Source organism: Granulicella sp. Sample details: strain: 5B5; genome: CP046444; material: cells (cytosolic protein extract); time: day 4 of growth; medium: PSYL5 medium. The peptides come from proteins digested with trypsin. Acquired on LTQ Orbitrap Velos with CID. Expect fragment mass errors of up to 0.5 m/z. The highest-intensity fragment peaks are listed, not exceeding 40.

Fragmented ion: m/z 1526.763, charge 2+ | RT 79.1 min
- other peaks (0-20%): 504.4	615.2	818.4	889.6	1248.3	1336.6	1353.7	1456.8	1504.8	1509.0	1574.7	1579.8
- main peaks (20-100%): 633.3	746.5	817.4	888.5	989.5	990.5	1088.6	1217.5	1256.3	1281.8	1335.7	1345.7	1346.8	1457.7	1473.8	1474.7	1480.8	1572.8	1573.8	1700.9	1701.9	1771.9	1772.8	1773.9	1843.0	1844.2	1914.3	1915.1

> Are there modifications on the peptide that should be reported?
No.

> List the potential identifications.
NVQLSPELEEAAAQVQQEVTAAIEAEER
How sure: very high, 99%

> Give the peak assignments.
- y4, 504.4
- y5, 633.3
- y6, 746.5
- y7, 817.4
- y7 iso1, 818.4
- y8, 888.5
- y8 iso1, 889.6
- y9, 989.5
- y9 iso1, 990.5
- y10, 1088.6
- y11, 1217.5
- y23²⁺, 1256.3
- b12, 1281.8
- b13-NH3, 1335.7
- b13-NH3 iso1, 1336.6
- y12, 1345.7
- y12 iso1, 1346.8
- y13-NH3, 1456.8
- y13-NH3 iso1, 1457.7
- y13, 1473.8
- y13 iso1, 1474.7
- b14, 1480.8
- y14, 1572.8
- y14 iso1, 1573.8
- b15, 1579.8
- y15, 1700.9
- y15 iso1, 1701.9
- y16, 1771.9
- y16 iso1, 1772.8
- y17, 1843.0
- y17 iso1, 1844.2

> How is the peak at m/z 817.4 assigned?
The peak at m/z 817.4 is assigned to y7, which represents the last 7 residues (AIEAEER), charge 1+.